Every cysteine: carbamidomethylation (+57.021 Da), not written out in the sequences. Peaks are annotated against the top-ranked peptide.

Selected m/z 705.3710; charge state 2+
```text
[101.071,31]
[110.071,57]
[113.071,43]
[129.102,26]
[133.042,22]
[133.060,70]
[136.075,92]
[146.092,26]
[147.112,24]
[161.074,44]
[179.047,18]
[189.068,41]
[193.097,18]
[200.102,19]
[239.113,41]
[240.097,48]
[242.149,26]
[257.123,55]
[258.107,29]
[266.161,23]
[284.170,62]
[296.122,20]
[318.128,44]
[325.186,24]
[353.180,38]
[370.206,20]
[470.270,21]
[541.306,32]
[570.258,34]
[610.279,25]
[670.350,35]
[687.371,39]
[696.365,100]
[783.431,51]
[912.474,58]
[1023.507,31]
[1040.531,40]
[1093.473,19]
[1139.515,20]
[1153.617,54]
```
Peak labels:
101.071 a1
110.071 imm. H
129.102 y1-H2O
147.112 y1
239.113 b2-H2O
240.097 b2-NH3
242.149 int QI
257.123 b2
258.107 int QE
266.161 y2-H2O
284.170 y2
353.180 b3-NH3
370.206 b3
470.270 y4
541.306 y5
610.279 b5-NH3
670.350 y6
696.365 prec-H2O++
783.431 y7
912.474 y8
1023.507 y9-NH3
1040.531 y9
1153.617 y10
What it could be: {"QQIQELEASVHK": "99%"}
Error: -2.5 ppm; Matched intensity: 61%; Bond coverage: 9 of 11; Residues the ladder does not order: S9-V10

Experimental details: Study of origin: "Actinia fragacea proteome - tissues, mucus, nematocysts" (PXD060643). The origin of the sample is Actinia fragacea. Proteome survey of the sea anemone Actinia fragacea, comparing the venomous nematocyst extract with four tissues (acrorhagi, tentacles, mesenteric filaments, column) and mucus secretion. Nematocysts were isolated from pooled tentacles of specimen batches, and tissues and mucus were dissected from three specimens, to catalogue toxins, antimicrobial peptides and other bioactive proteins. The peptides come from proteins digested with trypsin. The peptides were measured on Q Exactive HF.